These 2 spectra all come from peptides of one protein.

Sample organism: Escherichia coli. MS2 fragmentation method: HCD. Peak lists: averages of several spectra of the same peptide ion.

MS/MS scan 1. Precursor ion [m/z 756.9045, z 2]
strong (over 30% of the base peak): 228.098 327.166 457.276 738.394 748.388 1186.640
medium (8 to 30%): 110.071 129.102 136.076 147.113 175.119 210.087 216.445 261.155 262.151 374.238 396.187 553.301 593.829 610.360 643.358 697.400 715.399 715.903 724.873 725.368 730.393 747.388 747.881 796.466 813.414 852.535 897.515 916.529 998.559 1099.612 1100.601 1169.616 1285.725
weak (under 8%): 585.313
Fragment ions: y1 +K at 147.113, y2 +N at 261.155, y3 +I at 374.238, y5 +HV at 610.360, y6 +S at 697.400, y7 +V at 796.466, y8 +T at 897.515, y9 +T at 998.559, y10 +T at 1099.612, y11 +S at 1186.640, y11(2+) at 593.829, y12 +V at 1285.725, y12(2+) at 643.358, b2 +[Acetyl]-AN at 228.098, b3 +V at 327.166, y1-H2O at 129.102, y11-NH3 at 1169.616, y11-NH3(2+) at 585.313, b2-H2O at 210.087, b4-H2O at 396.187, p-NH3(2+) at 748.388, Imm-H at 110.071, y10 13C at 1100.601
Ranked matches:
1. [Acetyl]-ANVSTTTVSHVINK, probability 0.99

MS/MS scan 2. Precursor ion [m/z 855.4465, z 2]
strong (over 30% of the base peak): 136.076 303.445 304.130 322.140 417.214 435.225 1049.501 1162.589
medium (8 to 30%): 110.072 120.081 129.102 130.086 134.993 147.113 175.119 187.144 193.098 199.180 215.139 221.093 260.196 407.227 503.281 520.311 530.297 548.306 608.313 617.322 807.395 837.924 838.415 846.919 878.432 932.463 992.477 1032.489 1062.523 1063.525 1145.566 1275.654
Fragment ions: y1 +K at 147.113, y4 +NLE at 503.281, y5 +N at 617.322, y6 +W[Trp->Kynurenin] at 807.395, y7 +A at 878.432, y8 +N at 992.477, y9 +G at 1049.501, y10 +L at 1162.589, y11 +I at 1275.654, b2 +GY at 221.093, b3 +T at 322.140, b4 +L at 435.225, b5 +I at 548.306, y1-H2O at 129.102, y1-NH3 at 130.086, y9-NH3 at 1032.489, y10-NH3 at 1145.566, b3-H2O at 304.130, b4-H2O at 417.214, b5-H2O at 530.297, a2 at 193.098, a4 at 407.227, a5 at 520.311, p-NH3(2+) at 846.919, internal-TL-CO at 187.144, internal-TL at 215.139, Imm-Y at 136.076
Ranked matches:
1. GYTLILGNAW[Trp->Kynurenin]NNLEK, probability 0.98

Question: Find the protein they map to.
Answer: HTH-type transcriptional repressor PurR (purR, P0ACP7).

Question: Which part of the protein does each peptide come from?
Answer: ANVSTTTVSHVINK (11-24), GYTLILGNAWNNLEK (89-103).

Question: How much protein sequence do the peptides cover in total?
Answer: 29 of 341 amino acid residues (9%).